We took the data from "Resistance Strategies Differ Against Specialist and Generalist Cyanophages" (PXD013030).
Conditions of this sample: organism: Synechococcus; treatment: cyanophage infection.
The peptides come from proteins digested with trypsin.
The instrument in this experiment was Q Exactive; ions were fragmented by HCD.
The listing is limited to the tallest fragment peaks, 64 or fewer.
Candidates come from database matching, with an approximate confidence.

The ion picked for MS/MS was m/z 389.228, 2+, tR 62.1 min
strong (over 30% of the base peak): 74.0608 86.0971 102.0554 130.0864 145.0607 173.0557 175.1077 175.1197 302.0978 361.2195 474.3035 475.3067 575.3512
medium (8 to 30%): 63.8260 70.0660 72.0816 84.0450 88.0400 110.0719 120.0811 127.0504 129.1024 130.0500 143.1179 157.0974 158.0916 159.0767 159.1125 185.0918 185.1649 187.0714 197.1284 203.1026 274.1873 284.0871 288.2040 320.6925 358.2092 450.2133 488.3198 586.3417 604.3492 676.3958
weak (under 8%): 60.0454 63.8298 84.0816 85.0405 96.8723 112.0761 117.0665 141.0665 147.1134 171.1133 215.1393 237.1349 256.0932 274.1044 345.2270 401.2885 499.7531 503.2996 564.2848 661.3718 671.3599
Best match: TTSSILR (prob. 0.99)
Modifications: none
Formula: C32H60N10O12
Explained intensity: 29%
Cleavages seen: 6 of 6
Stretches of unproven order: none
Peaks accounted for:
mz,ion
575.3512,y5
86.0971,imm. L/I
175.1197,y1
175.1077,a2
74.0608,a1
203.1026,b2
488.3198,y4
288.2040,y2
185.0918,b2-H2O
158.0916,y1-NH3
676.3958,y6
60.0454,imm. S
401.2885,y3